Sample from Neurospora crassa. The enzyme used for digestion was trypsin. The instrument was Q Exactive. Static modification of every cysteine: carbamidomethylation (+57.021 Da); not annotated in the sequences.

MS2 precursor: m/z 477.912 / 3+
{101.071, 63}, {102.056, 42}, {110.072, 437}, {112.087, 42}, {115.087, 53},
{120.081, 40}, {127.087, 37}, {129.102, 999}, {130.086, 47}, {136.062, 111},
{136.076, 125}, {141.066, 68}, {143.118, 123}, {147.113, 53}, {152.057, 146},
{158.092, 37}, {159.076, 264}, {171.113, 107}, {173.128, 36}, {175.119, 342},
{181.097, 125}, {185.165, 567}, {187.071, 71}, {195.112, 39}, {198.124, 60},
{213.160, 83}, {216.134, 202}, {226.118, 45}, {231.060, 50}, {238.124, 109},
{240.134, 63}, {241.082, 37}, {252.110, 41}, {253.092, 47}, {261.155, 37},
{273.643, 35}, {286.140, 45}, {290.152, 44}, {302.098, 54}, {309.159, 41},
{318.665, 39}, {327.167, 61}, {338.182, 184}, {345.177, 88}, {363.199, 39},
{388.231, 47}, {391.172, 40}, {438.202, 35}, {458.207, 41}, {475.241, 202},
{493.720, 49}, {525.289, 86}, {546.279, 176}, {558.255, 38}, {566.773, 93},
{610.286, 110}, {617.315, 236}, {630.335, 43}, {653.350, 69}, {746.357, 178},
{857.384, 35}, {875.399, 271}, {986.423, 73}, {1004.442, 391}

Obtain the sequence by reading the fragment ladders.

A precursor at m/z 477.912 with charge 3+ means a neutral mass of 1430.714 Da.

y series | from C-terminus | start H2O + H+ (19.018):
y1 175.119: +156.101 = R
y2 338.182: +163.063 = Y
y3 475.241: +137.059 = H
y4 546.279: +71.038 = A
y5 617.315: +71.036 = A
y6 746.357: +129.042 = E
y7 875.399: +129.042 = E
y8 1004.442: +129.043 = E
Delta (MH+ - last y): 427.28 = a gap of unknown composition

From these steps alone: <gap 427.28>EEEAAHYR.

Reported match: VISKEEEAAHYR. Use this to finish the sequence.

427.28 Da is VISK, whose residues add up to 427.279.
The peptide's calculated mass is 1430.715 Da.

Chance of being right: 99%
What each peak is: y1 = 175.119; y2 = 338.182; y3 = 475.241; y3 2+ = 238.124; y4 = 546.279; y4 2+ = 273.643; y5 = 617.315; y5 2+ = 309.159; y6 = 746.357; y7 = 875.399; y7 2+ = 438.202; y8 = 1004.442; y9 2+ = 566.773; y10 2+ = 610.286; b2 = 213.160; y1-NH3 = 158.092; y7-H2O = 857.384; y8-H2O = 986.423; y8-H2O 2+ = 493.720; y9-NH3 2+ = 558.255; a2 = 185.165; int. SK-H2O = 198.124; int. SK = 216.134; int. SKE-H2O = 327.167; int. SKE = 345.177; imm(E) = 102.056; imm(H) = 110.072; imm(R-NH3) = 112.087; imm(Y) = 136.076